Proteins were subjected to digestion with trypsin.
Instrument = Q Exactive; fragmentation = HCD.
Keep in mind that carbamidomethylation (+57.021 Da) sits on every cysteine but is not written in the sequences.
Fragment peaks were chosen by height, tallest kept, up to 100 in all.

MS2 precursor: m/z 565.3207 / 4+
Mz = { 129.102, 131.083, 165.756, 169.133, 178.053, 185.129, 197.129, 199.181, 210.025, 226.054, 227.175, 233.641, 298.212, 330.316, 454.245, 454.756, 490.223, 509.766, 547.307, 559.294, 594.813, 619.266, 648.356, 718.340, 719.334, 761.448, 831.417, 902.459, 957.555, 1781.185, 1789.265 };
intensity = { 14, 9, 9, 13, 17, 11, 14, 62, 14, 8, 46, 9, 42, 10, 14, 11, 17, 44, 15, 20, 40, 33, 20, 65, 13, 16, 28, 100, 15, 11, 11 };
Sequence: KPHHIGGYQVALPVLTGLETK
Conf.: 90%
Other possibilities: nothing close
Intensity explained: 25%
Bond coverage: 7 of 20
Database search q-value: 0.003
Stretches of unproven order: K1-Q9, P13-V14, G17-K21
Annotated peaks: y1-H2O = 129.102, b9^2 = 509.766, y5 = 547.307, b10^2 = 559.294, b11^2 = 594.813, y6 = 648.356, y7 = 761.448, y9 = 957.555
Likely interfering peptide: LLALVEGEER [z=2] - b2 = 227.175, b3 = 298.212, y4 = 490.223, y5 = 619.266, y7 = 831.417, y8 = 902.459